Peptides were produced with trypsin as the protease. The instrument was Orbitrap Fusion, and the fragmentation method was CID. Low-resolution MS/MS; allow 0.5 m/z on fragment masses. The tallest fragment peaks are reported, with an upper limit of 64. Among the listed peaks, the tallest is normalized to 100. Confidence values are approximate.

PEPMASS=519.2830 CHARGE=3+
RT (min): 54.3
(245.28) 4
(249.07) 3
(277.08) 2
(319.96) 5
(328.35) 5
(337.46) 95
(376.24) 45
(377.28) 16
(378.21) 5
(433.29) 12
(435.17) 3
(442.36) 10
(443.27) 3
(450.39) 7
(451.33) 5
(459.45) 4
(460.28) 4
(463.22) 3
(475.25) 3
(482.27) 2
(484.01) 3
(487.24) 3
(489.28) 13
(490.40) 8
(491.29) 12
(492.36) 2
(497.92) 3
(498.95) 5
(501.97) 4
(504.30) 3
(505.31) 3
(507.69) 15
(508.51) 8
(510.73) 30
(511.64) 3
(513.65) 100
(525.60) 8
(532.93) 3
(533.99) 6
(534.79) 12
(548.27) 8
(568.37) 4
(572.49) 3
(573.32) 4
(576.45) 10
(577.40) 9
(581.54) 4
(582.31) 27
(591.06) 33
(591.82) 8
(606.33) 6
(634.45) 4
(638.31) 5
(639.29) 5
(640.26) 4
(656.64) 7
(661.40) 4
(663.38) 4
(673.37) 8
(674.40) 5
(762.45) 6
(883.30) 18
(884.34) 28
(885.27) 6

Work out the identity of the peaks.
| m/z | ion |
|---|---|
| 337.46 | y4^2 |
| 376.24 | y1 |
| 591.06 | b11^2 |
| 883.30 | b8 |
| 377.28 | y1 13C |
| 489.28 | y2 |
| 433.29 | b8-H2O^2 |
| 442.36 | b8^2 |
| 576.45 | y3 |
| 673.37 | y4 |

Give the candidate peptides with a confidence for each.
LMDHVGTEPSIK[+229.1629] (prob. 98%)

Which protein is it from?
Dolichyl-diphosphooligosaccharide--protein glycosyltransferase subunit 2 (RPN2, P04844), residues 218 to 229.

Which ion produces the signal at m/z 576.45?
At m/z 576.45 the ion is y3, which denotes the last 3 residues (SIK), charge 1+.

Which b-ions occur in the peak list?
b8 and b11.